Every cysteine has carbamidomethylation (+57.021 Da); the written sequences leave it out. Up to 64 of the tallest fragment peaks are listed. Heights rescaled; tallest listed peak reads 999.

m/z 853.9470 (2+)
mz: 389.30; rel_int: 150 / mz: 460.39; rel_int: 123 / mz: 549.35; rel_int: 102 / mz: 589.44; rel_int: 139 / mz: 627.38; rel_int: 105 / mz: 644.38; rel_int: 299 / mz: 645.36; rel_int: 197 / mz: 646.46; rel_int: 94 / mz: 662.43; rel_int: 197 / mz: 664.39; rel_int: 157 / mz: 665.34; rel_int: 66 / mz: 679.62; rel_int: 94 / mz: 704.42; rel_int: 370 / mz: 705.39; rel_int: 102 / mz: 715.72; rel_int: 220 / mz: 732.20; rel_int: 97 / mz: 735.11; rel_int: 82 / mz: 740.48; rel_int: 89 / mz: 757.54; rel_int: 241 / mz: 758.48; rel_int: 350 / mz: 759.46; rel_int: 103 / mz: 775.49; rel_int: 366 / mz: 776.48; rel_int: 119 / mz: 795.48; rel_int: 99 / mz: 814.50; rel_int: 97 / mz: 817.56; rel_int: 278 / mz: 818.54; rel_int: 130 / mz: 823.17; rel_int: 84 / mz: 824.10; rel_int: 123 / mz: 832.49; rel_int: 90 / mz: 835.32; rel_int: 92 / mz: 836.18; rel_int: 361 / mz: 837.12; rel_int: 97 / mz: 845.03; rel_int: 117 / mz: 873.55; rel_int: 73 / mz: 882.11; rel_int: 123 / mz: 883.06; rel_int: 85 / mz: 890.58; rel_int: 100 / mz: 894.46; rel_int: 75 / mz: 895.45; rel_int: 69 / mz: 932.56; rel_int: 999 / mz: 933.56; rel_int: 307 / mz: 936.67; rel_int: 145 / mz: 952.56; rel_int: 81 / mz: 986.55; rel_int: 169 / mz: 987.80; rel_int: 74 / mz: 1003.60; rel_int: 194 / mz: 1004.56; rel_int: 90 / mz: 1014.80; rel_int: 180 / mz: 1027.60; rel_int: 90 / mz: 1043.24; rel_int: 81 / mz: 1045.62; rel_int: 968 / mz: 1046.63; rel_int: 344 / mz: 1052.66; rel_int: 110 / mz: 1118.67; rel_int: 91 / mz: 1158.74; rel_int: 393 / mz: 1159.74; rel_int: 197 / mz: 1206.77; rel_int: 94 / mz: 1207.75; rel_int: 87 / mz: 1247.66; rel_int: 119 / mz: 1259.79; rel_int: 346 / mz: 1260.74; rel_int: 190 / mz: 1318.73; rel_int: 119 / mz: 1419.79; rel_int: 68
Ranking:
1. GYNLTLLDLDEATLR [high]
Theoretical neutral mass: 1705.8887 Da; Precursor error: -5.4 ppm; Share of listed intensity explained: 70%; Bond coverage: 10 of 14; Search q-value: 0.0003; Protein: Enoyl reductase (ER) domain-containing protein (CHLRE_16g677950v5, A0A2K3CV96); Position in protein: 26-40; Taxon: Chlamydomonas reinhardtii; Precursor neutral mass: 1705.879 Da; Order not shown by the fragments: G1-L4, L14-R15
Labelled peaks: 932.56 [y8]; 1045.62 [y9]; 1158.74 [y10]; 704.42 [y6]; 775.49 [b7]; 758.48 [b7-17]; 1259.79 [y11]; 1046.63 [y9 M+1]; 933.56 [y8 M+1]; 644.38 [b6-18]; 817.56 [y7]; 757.54 [b7-18]; 1159.74 [y10 M+1]; 662.43 [b6]; 1003.60 [b9]; 1260.74 [y11 M+1]; 986.55 [b9-17]; 389.30 [y3]; 589.44 [y5]; 818.54 [y7 M+1]; 460.39 [y4]; 1247.66 [b11]; 1318.73 [b12]; 776.48 [b7 M+1]; 845.03 [precursor-18^2+]; 759.46 [b7-17 M+1]; 549.35 [b5]; 705.39 [y6 M+1]; 890.58 [b8]; 1118.67 [b10]; 1004.56 [b9 M+1]; 1027.60 [y9-18]; 873.55 [b8-17]; 1419.79 [b13]

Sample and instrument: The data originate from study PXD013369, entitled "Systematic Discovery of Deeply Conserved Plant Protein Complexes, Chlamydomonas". The sample was taken from Chlamydomonas reinhardtii. Sample details: run type: fraction series; strain: UTEX 2337 (cell wall-less); material: whole cells; extract: nuclear extract (CelLytic PN kit); method: size exclusion fractionation (BioSep-SEC-s4000), Orbitrap Fusion; fraction: 34. Digestion protease: trypsin. The fragment scans are low resolution (about ±0.5 m/z).